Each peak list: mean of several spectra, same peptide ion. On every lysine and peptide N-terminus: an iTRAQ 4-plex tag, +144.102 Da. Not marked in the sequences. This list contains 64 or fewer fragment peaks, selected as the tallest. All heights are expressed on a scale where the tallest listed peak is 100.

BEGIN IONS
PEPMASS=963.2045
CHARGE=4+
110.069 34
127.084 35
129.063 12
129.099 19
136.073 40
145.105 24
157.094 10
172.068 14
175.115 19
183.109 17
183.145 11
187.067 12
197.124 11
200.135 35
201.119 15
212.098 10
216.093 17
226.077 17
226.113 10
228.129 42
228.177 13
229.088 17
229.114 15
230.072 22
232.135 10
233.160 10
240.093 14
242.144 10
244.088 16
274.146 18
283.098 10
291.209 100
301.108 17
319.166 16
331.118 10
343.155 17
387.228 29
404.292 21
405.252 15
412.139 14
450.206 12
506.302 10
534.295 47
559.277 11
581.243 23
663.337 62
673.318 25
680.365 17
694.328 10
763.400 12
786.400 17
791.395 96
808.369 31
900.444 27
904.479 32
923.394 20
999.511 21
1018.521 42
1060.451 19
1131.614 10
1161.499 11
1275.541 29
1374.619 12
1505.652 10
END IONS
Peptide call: ELFEQINIQGENIDNIDSQMVNTHDNIMMSGR
Confidence in the match: confident
Monoisotopic mass: 3848.7890 Da
Explained intensity: 63%
Backbone bonds with an ion: 21 of 31
Peak annotations: 110.069 [immonium H] | 145.105 [whole tag] | 175.115 [y1] | 187.067 [internal GE] | 200.135 [internal IN-CO] | 201.119 [internal ID-CO] | 216.093 [internal SQ] | 226.077 [internal EN-H2O] | 228.129 [internal IN] | 229.114 [internal ID] | 230.072 [internal DN] | 232.135 [y2] | 242.144 [internal QI] | 244.088 [internal EN] | 274.146 [b1] | 283.098 [internal GEN-H2O] | 301.108 [internal GEN] | 319.166 [y3] | 331.118 [internal DSQ] | 343.155 [internal NID] | 387.228 [b2] | 450.206 [y4] | 506.302 [a3] | 534.295 [b3] | 581.243 [y5] | 663.337 [b4] | 694.328 [y6] | 763.400 [a5] | 791.395 [b5] | 808.369 [y7] | 904.479 [b6] | 923.394 [y8] | 1018.521 [b7] | 1060.451 [y9] | 1131.614 [b8] | 1161.499 [y10] | 1275.541 [y11] | 1374.619 [y12] | 1505.652 [y13]

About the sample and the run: Species: Plasmodium falciparum. Method used for fragmentation: HCD.